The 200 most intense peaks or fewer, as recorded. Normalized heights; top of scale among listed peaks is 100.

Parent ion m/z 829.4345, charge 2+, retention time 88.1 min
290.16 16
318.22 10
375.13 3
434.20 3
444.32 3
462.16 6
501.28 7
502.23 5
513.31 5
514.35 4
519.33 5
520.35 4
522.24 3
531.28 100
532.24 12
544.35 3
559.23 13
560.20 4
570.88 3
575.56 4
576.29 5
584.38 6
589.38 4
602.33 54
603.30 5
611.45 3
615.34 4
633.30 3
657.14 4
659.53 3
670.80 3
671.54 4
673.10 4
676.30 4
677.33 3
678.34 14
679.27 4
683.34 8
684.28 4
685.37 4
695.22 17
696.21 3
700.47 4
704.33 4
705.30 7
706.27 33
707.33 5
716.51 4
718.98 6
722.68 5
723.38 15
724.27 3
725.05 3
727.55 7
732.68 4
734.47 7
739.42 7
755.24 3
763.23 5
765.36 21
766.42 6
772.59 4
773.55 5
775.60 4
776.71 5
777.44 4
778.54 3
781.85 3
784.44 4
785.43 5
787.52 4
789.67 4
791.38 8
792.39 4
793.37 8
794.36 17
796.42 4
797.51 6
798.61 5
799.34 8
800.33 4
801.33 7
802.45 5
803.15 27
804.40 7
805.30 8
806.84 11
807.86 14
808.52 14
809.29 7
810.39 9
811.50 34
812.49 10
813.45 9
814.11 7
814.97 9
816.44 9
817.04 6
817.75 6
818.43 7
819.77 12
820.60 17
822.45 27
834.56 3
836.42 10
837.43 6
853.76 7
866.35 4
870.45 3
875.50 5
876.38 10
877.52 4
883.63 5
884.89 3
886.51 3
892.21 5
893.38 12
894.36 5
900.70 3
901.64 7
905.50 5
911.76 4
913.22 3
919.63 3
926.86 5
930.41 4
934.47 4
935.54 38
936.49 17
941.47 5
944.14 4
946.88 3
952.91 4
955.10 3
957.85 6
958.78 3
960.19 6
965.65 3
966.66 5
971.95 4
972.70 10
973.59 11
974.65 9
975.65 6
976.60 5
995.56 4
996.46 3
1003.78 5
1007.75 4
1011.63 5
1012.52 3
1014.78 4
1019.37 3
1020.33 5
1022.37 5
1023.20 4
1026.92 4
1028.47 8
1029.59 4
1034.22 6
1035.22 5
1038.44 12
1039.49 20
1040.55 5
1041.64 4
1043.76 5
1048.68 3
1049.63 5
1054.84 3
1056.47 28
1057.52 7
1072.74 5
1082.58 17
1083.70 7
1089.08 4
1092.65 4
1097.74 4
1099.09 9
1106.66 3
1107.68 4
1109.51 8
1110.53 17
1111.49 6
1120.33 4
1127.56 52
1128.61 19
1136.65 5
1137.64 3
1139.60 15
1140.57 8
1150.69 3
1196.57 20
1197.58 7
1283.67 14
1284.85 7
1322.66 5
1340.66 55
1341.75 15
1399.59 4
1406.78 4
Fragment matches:
- y5, 531.28
- y6, 602.33
- y7, 765.36
- y8, 822.45
- y9, 935.54
- y10, 1082.58
- y11, 1139.60
- y12, 1196.57
- y13, 1283.67
- y14, 1340.66
- b2, 318.22
- b3, 375.13
- b4, 462.16
- b5, 519.33
- b6, 576.29
- b7, 723.38
- b8, 836.42
- b9, 893.38
- b10, 1056.47
- b11, 1127.56
- y5-H2O, 513.31
- y8-H2O, 804.40
- y14-H2O, 1322.66
- b5-H2O, 501.28
- b7-H2O, 705.30
- b8-H2O, 818.43
- b10-H2O, 1038.44
- b11-H2O, 1109.51
- a2, 290.16
- a10, 1028.47
- precursor-H2O 2+, 820.60
- y5 M+1, 532.24
- y6 M+1, 603.30
- b7 M+1, 724.27
- y7 M+1, 766.42
- b8 M+1, 837.43
- b9 M+1, 894.36
- y9 M+1, 936.49
- b10 M+1, 1057.52
- y10 M+1, 1083.70
- b11 M+1, 1128.61
- y11 M+1, 1140.57
- y12 M+1, 1197.58
- y13 M+1, 1284.85
- y14 M+1, 1341.75
Possible peptides:
  [+57.0215]-FLGSGGFIGYAPSLSK (prob. 65%)

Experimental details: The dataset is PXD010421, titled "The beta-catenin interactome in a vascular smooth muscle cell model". Sample: Rattus norvegicus. Experimental condition: strain: A10 (ATCC CRL-1476); material: aortic vascular smooth muscle cells; medium: high glucose DMEM with 10% fetal bovine serum; treatment: anti-beta-catenin antibody pull-down; extract: immunoprecipitate eluate. Proteolysis: trypsin. Measured on LTQ Orbitrap Elite (CID). The fragment scans are low resolution (about ±0.5 m/z).